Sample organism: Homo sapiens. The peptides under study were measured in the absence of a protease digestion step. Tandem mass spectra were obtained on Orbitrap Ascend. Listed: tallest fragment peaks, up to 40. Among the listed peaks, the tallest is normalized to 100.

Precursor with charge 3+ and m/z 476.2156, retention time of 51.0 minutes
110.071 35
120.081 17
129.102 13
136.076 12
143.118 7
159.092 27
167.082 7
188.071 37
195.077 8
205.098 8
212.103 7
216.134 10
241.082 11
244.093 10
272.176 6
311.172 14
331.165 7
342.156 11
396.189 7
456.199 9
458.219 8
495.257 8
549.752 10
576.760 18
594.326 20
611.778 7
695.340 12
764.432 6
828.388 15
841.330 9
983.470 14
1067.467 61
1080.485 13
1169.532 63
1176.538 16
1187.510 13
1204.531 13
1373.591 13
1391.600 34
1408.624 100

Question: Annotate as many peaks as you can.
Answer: 205.098 y(1) +W, 342.156 y(2) +H, 456.199 y(3) +N, 983.470 y(7), 549.752 y(8)++ +D, 1169.532 y(9) +A, 611.778 b(10)++, 1080.485 y(8)-H2O, 576.760 y(9)-NH3++, 241.082 b(2)-NH3, 841.330 b(7)-NH3, 1067.467 b(9)-H2O, 1204.531 b(10)-H2O, 110.071 imm H, 159.092 imm W

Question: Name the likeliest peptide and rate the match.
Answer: QEADREELNHW 0.99

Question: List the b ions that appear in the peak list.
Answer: b10.

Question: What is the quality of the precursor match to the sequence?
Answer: The m/z should be 476.2164 in theory, so the error is -1.6 ppm.

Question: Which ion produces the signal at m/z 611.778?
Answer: The signal at m/z 611.778 is annotated b(10)++: the first 10 residues (QEADREELNH), charge 2+.